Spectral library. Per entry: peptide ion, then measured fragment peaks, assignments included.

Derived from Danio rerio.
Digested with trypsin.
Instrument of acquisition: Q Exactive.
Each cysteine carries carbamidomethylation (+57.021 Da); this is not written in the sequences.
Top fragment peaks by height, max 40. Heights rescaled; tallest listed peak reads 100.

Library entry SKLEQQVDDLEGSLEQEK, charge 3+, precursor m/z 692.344
m/z 790.394 h 100 ion y7
m/z 1043.501 h 67 ion b9
m/z 919.435 h 46 ion y8
m/z 533.256 h 28 ion y4
m/z 387.188 h 22 ion y3-NH3
m/z 901.427 h 20 ion y8-H2O
m/z 733.374 h 20 ion y6
m/z 201.123 h 17 ion internal SL
m/z 646.340 h 17 ion y5
m/z 404.214 h 16 ion y3
m/z 258.145 h 15 ion y2-H2O
m/z 714.382 h 15 ion b6
m/z 240.098 h 15 ion internal EQ-H2O
m/z 276.156 h 15 ion y2
m/z 515.242 h 14 ion y4-H2O
m/z 240.134 h 14
m/z 243.134 h 14 ion internal LE
m/z 216.135 h 13 ion b2
m/z 258.109 h 13 ion internal EQ
m/z 813.445 h 12 ion b7
m/z 928.484 h 12
m/z 488.237 h 12
m/z 147.113 h 11 ion y1
m/z 584.220 h 11
m/z 587.390 h 11
m/z 386.203 h 9 ion y3-H2O
m/z 773.380 h 9
m/z 1156.591 h 9 ion b10
m/z 215.139 h 9 ion internal LE-CO
m/z 173.128 h 9 ion internal SL-CO
m/z 772.383 h 9 ion y7-H2O
m/z 185.165 h 8
m/z 200.140 h 8
m/z 235.106 h 8
m/z 498.224 h 8
m/z 369.179 h 8
m/z 197.129 h 7
m/z 458.260 h 7 ion b4
m/z 586.328 h 7
m/z 341.181 h 7
Reliability: 99%

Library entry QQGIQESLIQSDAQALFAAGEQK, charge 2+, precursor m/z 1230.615
m/z 750.375 h 100 ion y7
m/z 603.307 h 99 ion y6
m/z 461.234 h 79 ion y4
m/z 1463.709 h 76 ion y14
m/z 382.206 h 73
m/z 1335.656 h 69 ion y13
m/z 1576.799 h 59 ion y15
m/z 410.202 h 58 ion b4-NH3
m/z 532.271 h 57 ion y5
m/z 934.503 h 54 ion y9
m/z 667.304 h 50 ion b6-NH3
m/z 1133.595 h 49 ion y11
m/z 1222.114 h 46 ion precursor-NH3++
m/z 863.459 h 42 ion y8
m/z 538.259 h 41 ion b5-NH3
m/z 1446.686 h 41 ion y14-NH3
m/z 722.361 h 38
m/z 1221.630 h 37
m/z 775.393 h 36
m/z 1702.891 h 35
m/z 258.107 h 35 ion internal QE
m/z 297.118 h 35 ion b3-NH3
m/z 1205.659 h 32
m/z 275.171 h 31 ion y2
m/z 240.096 h 31 ion b2-NH3
m/z 1166.584 h 30 ion y22++
m/z 1701.912 h 30
m/z 849.405 h 30
m/z 1320.640 h 29
m/z 1141.664 h 28
m/z 1776.904 h 27 ion y17
m/z 1157.565 h 27
m/z 1206.647 h 26
m/z 736.323 h 25
m/z 1212.634 h 25
m/z 258.143 h 24 ion y2-NH3
m/z 866.437 h 23 ion b8-H2O
m/z 1905.952 h 22 ion y18
m/z 175.118 h 22
m/z 327.127 h 22
Reliability: 90%

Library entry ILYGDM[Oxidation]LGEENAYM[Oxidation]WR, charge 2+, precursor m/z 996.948
m/z 1107.485 h 100 ion y9-CH4SO
m/z 1171.485 h 93 ion y9
m/z 1150.549 h 64
m/z 199.180 h 58 ion a2
m/z 175.119 h 56 ion y1
m/z 227.175 h 55 ion b2
m/z 215.139 h 45
m/z 985.423 h 43 ion y7
m/z 242.149 h 40
m/z 755.500 h 37
m/z 817.392 h 33
m/z 1284.573 h 33 ion y10
m/z 1336.640 h 30
m/z 704.323 h 30
m/z 675.340 h 29
m/z 1249.625 h 29
m/z 1540.672 h 28
m/z 336.120 h 28 ion internal YGD
m/z 792.375 h 28 ion y6-CH4SO
m/z 1220.576 h 28 ion y10-CH4SO
m/z 458.262 h 27
m/z 1407.690 h 27
m/z 671.295 h 27 ion y4
m/z 308.088 h 26
m/z 233.130 h 25
m/z 147.113 h 25
m/z 1384.650 h 25
m/z 1367.598 h 24 ion y11-CH4SO
m/z 1050.475 h 24
m/z 244.091 h 24
m/z 361.195 h 24 ion y2
m/z 1539.671 h 23
m/z 856.381 h 23 ion y6
m/z 320.089 h 22 ion internal GDM[Oxidation]
m/z 1013.530 h 22
m/z 217.605 h 22
m/z 339.202 h 22
m/z 922.426 h 22
m/z 518.255 h 21
m/z 1623.768 h 20
Reliability: 99%

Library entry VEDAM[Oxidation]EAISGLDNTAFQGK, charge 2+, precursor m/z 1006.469
m/z 1137.552 h 100 ion y11
m/z 1050.517 h 47 ion y10
m/z 1250.633 h 43 ion y12
m/z 1321.675 h 29 ion y13
m/z 479.260 h 27 ion y4
m/z 348.122 h 24 ion internal AM[Oxidation]E
m/z 880.416 h 23 ion y8
m/z 204.134 h 20 ion y2
m/z 762.294 h 20 ion b7
m/z 332.192 h 19 ion y3
m/z 765.389 h 19 ion y7
m/z 550.297 h 18 ion y5
m/z 1450.715 h 16 ion y14
m/z 463.147 h 16 ion internal EDAM[Oxidation]
m/z 344.144 h 14 ion b3
m/z 277.085 h 14 ion internal M[Oxidation]E
m/z 445.138 h 13
m/z 534.181 h 12
m/z 229.118 h 11 ion b2
m/z 315.165 h 11 ion y3-NH3
m/z 691.258 h 11 ion b6
m/z 415.182 h 10 ion b4
m/z 698.295 h 9 ion b7-CH4SO
m/z 993.495 h 9 ion y9
m/z 651.344 h 9 ion y6
m/z 1120.537 h 9
m/z 574.181 h 9
m/z 562.216 h 8 ion b5
m/z 663.232 h 8
m/z 201.123 h 8 ion a2
m/z 647.268 h 8
m/z 875.388 h 8
m/z 419.159 h 8 ion internal AM[Oxidation]EA
m/z 1119.529 h 8
m/z 645.217 h 8
m/z 314.180 h 7 ion y3-H2O
m/z 219.079 h 6 ion internal AM[Oxidation]
m/z 734.303 h 6 ion a7
m/z 147.112 h 6 ion y1
m/z 1533.739 h 5
Reliability: 99%